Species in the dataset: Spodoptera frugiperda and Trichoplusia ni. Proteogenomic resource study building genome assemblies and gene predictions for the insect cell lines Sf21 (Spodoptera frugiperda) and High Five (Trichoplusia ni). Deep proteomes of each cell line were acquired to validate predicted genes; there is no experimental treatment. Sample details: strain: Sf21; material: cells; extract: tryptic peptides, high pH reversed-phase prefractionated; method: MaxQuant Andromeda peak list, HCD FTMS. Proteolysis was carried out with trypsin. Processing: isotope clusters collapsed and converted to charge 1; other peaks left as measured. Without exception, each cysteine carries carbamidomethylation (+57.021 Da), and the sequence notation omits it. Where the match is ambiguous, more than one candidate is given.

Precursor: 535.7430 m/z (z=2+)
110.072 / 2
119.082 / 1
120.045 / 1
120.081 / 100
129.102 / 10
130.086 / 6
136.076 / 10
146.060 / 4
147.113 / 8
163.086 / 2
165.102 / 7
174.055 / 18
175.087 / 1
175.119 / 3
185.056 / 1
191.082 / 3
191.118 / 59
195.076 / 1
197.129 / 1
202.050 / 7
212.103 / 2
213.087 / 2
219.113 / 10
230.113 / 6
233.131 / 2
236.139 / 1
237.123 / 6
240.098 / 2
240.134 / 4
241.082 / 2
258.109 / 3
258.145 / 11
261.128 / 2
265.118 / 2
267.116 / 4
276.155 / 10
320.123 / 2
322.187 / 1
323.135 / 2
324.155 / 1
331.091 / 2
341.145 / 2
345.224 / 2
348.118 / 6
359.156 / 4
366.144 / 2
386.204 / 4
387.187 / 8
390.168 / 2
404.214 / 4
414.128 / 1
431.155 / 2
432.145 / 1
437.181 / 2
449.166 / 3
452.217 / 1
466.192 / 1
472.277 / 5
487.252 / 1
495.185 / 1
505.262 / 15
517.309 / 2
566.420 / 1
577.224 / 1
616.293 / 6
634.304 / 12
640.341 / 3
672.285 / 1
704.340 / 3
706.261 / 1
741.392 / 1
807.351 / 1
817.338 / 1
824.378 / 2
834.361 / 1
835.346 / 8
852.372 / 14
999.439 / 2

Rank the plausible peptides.
- AFW[+31.9898]ETQEK (0.90)

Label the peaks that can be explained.
immonium F (120.08), a2+ (191.12), y4+ (505.26), y6+ (852.37), y5+ (634.30), y2-H2O+ (258.15), y2+ (276.16), y1-H2O+ (129.10), b2+ (219.11), y1+ (147.11), y3-NH3+ (387.19), y6-NH3+ (835.35), int W[+31.9898]E (348.12), y5-H2O+ (616.29), int TQ (230.11), y1-NH3+ (130.09), y3-H2O+ (386.20), int ETQ (359.16), y3+ (404.21), int QE (258.11), int W[+31.9898]ET (449.17), int W[+31.9898]ET-H2O (431.16), int FW[+31.9898] (366.14), int ETQ-H2O (341.15), y7+ (999.44), int W[+31.9898]E-CO (320.12), int QE-H2O (240.10), b3+ (437.18), int TQ-H2O (212.10), int W[+31.9898]ETQ (577.22), y4-H2O+ (487.25), int FW[+31.9898]E (495.19), y6-H2O+ (834.36)

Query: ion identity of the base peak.
That peak, m/z 120.081, is immonium F: the immonium ion of phenylalanine.

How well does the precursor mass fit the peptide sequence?
The expected m/z is 535.7431, making the error -0.2 ppm.

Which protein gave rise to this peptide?
Eukaryotic translation initiation factor 3 subunit A (LOC118274470, A0A9R0DT39, Spodoptera frugiperda), residues 727 to 734 (other genes whose proteins hold it: 2).

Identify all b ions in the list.
b2 and b3.